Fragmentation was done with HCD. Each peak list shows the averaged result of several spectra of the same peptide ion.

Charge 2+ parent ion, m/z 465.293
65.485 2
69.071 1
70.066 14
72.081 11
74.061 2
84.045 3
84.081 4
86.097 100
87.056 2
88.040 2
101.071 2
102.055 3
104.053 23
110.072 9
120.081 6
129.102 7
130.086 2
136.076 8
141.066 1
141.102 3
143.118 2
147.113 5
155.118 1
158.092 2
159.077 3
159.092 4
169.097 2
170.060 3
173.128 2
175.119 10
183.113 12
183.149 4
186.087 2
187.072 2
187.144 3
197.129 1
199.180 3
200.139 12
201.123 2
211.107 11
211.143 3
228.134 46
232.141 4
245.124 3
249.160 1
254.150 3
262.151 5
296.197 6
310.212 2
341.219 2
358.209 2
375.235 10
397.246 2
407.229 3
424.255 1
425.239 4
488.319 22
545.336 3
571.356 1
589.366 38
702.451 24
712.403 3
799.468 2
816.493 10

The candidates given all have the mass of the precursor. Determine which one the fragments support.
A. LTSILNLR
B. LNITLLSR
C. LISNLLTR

Answer B: LNITLLSR. Number of matched b and y ions: 2 for A, 9 for B and 2 for C.

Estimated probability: 99%
Annotated peaks: 74.061 immonium T; 86.097 immonium L/I; 87.056 immonium N; 158.092 y1-NH3; 173.128 int. LS-CO; 175.119 y1; 183.113 int. LS-H2O; 200.139 a2; 201.123 int. LS; 211.107 b2-NH3; 228.134 b2; 245.124 y2-NH3; 262.151 y2; 341.219 b3; 358.209 y3-NH3; 375.235 y3; 424.255 b4-H2O; 425.239 b4-NH3; 488.319 y4; 571.356 y5-H2O; 589.366 y5; 702.451 y6; 799.468 y7-NH3; 816.493 y7